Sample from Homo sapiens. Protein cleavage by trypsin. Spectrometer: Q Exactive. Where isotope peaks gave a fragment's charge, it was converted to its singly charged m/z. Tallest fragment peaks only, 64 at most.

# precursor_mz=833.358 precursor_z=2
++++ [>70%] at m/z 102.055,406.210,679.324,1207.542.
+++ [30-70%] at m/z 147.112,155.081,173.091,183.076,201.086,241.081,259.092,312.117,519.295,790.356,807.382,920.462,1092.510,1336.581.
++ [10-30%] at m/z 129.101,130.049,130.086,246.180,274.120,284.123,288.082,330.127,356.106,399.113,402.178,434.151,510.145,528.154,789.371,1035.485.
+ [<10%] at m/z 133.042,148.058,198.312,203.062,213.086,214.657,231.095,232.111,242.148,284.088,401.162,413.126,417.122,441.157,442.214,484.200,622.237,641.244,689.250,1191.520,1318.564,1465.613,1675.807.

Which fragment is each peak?
147.11 [y1 +K] | 246.18 [y2 +V] | 406.21 [y3 +C[Carbamidomethyl]] | 519.30 [y4 +L] | 679.32 [y5 +C[Carbamidomethyl]] | 807.38 [y6 +Q] | 920.46 [y7 +L] | 1035.49 [y8 +D] | 1092.51 [y9 +G] | 1207.54 [y10 +D] | 1336.58 [y11 +E] | 1465.61 [y12 +E] | 201.09 [b2 +EA] | 330.13 [b3 +E] | 129.10 [y1-H2O] | 130.09 [y1-NH3] | 790.36 [y6-NH3] | 1318.56 [y11-H2O] | 183.08 [b2-H2O] | 312.12 [b3-H2O] | 441.16 [b4-H2O] | 102.06 [a1] | 173.09 [a2] | 231.10 [int. EE-CO] | 241.08 [int. EE-H2O] | 242.15 [int. LQ] | 259.09 [int. EE] | 274.12 [int. C[Carbamidomethyl]L] | 288.08 [int. DGD] | 401.16 [int. DGDL] | 402.18 [int. LQC[Carbamidomethyl]] | 417.12 [int. EDGD] | 434.15 [int. C[Carbamidomethyl]LC[Carbamidomethyl]] | 133.04 [Imm-C(cam)]

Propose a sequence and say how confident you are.
EAEEDGDLQC[Carbamidomethyl]LC[Carbamidomethyl]VK
Confidence: 99%